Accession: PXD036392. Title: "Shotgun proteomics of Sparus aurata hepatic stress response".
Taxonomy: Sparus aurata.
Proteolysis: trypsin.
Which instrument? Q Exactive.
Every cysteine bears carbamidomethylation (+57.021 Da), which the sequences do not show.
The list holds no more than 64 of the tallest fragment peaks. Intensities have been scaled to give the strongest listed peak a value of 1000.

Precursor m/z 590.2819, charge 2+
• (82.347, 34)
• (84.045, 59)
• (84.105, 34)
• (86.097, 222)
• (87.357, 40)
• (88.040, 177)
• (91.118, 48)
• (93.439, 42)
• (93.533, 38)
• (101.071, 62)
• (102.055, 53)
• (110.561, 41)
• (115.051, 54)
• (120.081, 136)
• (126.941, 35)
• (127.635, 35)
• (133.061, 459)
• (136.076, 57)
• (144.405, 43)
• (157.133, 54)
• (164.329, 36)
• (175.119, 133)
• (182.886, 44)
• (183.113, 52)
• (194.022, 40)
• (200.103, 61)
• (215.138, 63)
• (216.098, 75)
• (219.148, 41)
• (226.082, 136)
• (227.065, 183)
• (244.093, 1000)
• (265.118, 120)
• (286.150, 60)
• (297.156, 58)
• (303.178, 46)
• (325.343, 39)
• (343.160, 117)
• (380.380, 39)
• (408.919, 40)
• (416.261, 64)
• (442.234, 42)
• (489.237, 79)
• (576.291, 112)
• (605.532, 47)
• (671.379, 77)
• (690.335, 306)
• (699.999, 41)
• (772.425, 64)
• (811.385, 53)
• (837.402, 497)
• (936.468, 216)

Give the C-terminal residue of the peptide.
R, that is, arginine.

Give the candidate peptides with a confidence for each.
  DQVFNCIQR	99%

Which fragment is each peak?
imm Q-NH3 at 84.045, imm L/I at 86.097, a1 at 88.040, imm Q at 101.071, imm F at 120.081, y1 at 175.119, a2 at 216.098, b2-H2O at 226.082, b2-NH3 at 227.065, b2 at 244.093, y2-NH3 at 286.150, y2 at 303.178, b3 at 343.160, y3 at 416.261, y4 at 576.291, y5 at 690.335, y6 at 837.402, y7 at 936.468